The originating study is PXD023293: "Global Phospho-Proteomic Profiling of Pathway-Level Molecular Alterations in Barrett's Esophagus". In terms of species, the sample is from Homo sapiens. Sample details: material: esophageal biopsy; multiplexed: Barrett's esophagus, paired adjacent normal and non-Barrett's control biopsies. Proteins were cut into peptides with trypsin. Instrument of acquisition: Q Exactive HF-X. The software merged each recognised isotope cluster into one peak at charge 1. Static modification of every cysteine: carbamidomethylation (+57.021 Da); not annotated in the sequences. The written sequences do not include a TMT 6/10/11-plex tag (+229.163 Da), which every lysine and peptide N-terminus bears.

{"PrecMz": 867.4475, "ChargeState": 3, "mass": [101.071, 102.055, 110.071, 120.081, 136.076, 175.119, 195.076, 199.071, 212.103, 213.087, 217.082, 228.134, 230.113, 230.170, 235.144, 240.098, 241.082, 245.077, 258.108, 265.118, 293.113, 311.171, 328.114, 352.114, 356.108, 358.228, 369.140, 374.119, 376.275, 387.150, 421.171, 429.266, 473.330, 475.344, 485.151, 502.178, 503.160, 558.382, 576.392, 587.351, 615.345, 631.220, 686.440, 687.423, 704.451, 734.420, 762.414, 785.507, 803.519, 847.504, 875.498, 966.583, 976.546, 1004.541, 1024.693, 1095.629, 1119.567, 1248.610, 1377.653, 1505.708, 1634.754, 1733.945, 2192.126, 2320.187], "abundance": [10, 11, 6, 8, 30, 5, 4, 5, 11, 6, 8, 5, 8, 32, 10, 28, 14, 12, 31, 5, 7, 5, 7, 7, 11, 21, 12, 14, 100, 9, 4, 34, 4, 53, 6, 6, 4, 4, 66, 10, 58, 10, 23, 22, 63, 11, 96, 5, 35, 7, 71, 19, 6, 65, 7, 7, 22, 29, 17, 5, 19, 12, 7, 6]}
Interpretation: QAWFIEN(+0.98)EEQEYVQTVK (99%)
Mods: deamidation on N7; Molecular formula: C113[13C]8H180N24[15N]2O37; Theoretical neutral mass: 2599.3212 Da; Error: -0.2 ppm; Intensity explained: 90%; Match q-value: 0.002; Stretches of unproven order: none
Assignments: 376.275: y1, 475.344: y2, 576.392: y3, 704.451: y4, 803.519: y5, 966.583: y6, 1095.629: y7, 358.228: b1, 429.266: b2, 615.345: b3, 762.414: b4, 875.498: b5, 1004.541: b6, 1119.567: b7, 1248.610: b8, 1377.653: b9, 1505.708: b10, 1634.754: b11, 558.382: y3-18, 686.440: y4-18, 687.423: y4-17, 785.507: y5-18, 587.351: a3, 734.420: a4, 847.504: a5, 976.546: a6, 212.103: int(QT-18), 217.082: int(EN(+0.98)-28), 228.134: int(VQ), 230.113: int(QT), 240.098: int(EQ-18), 245.077: int(EN(+0.98)), 258.108: int(EQ), 265.118: int(EY-28), 293.113: int(EY), 356.108: int(EN(+0.98)E-18), 369.140: int(EEQ-18), 374.119: int(EN(+0.98)E), 387.150: int(EEQ), 421.171: int(QEY), 502.178: int(N(+0.98)EEQ), 503.160: int(EN(+0.98)EE), 101.071: immonium Q, 102.055: immonium E, 120.081: immonium F, 136.076: immonium Y, 230.170: tag ion